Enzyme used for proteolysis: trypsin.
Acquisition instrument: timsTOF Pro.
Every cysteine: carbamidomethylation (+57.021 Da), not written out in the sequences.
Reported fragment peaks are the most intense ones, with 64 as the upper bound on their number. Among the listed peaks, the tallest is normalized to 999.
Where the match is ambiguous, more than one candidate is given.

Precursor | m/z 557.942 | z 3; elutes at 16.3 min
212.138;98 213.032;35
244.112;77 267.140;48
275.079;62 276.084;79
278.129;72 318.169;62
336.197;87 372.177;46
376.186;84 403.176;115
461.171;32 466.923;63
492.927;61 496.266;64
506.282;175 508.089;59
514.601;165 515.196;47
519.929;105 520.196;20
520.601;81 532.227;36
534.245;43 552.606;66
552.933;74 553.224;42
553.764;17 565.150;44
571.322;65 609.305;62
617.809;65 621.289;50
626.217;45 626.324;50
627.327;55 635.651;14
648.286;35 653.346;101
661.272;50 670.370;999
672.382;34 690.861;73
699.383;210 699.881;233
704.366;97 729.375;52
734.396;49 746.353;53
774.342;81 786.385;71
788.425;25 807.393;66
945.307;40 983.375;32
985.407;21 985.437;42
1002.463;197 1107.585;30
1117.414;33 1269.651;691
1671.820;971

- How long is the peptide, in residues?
  13 residues in total.

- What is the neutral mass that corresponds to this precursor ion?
  The m/z less the proton mass (1.00728), all multiplied by 3, is 1670.804 Da.

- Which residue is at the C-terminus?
  Arginine, written R.

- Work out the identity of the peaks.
  b2 275.079
int. EEI 372.177
b3 403.176
int. PQNR 496.266
y8(2+) 506.282
b4-NH3 515.196
y12(3+) 519.929
b4 532.227
y10-H2O(2+) 626.324
y5-NH3 653.346
b5 661.272
y5 670.370
y11-NH3(2+) 690.861
y11(2+) 699.383
y11(2+) iso1 699.881
a6 746.353
b6 774.342
b8-NH3 985.437
b8 1002.463
y10 1269.651
p 1671.820

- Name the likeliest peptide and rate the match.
  NCKEEILDPQNRR [90%]